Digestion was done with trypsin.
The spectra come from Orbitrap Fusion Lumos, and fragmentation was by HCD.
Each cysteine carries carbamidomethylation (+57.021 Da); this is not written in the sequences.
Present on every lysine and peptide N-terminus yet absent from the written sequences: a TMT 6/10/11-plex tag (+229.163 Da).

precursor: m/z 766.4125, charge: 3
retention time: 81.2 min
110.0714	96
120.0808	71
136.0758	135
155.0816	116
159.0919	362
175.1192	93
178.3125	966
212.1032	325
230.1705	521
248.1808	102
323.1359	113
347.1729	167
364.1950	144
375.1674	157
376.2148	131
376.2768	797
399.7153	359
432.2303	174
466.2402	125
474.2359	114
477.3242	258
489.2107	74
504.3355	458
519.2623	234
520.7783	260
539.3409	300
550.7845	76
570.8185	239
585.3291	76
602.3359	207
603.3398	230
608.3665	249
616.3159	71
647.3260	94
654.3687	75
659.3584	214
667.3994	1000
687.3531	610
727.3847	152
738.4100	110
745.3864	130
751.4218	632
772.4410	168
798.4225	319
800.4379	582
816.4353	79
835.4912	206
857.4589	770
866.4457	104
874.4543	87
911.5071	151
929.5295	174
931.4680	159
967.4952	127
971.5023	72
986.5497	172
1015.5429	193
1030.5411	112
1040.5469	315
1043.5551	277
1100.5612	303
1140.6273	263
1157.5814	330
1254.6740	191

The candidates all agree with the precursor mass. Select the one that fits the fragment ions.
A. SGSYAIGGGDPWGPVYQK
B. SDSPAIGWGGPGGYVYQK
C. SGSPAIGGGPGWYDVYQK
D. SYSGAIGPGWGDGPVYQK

B.

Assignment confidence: 90%
What each peak is: immonium Y = 136.0758, internal GP = 155.0816, immonium W = 159.0919, internal GGP = 212.1032, intact tag = 230.1705, internal PGGY = 375.1674, y1 = 376.2768, b2 = 432.2303, internal PGGYV = 474.2359, y2 = 504.3355, b3 = 519.2623, y8^2 = 570.8185, b4 = 616.3159, a5 = 659.3584, y3 = 667.3994, b5 = 687.3531, a6 = 772.4410, b6 = 800.4379, b7 = 857.4589, y5 = 929.5295, y6 = 986.5497, b9 = 1100.5612, y8 = 1140.6273, b10 = 1157.5814, y10 = 1254.6740